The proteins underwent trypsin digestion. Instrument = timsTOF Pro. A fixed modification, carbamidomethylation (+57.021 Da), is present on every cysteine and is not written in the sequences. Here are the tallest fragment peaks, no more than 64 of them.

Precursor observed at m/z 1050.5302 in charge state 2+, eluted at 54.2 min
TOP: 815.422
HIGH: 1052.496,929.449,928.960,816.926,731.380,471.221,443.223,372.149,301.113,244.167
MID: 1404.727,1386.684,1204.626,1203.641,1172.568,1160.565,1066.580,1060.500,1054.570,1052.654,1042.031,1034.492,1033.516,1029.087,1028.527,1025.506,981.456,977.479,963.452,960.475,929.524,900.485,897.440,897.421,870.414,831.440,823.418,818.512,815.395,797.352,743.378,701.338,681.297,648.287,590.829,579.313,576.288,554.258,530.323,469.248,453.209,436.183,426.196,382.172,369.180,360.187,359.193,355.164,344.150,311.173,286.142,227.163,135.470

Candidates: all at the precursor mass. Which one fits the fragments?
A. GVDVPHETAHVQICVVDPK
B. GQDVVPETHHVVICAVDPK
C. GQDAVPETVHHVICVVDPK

The answer is GQDAVPETVHHVICVVDPK, option C. Match counts for b and y ions: 5 for A, 7 for B and 14 for C.

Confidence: almost certain
Ions assigned:
244.167 y2+
286.142 DAV internal
301.113 b3+
359.193 y3+
372.149 b4+
443.223 a5+
453.209 b5-H2O+
471.221 b5+
701.338 PETVHH internal
815.422 y14++
897.440 b9+
900.485 y16++
928.960 b17++
929.524 y8+
977.479 b18++
1034.492 b10+
1042.031 p-NH3++
1066.580 y9+
1203.641 y10+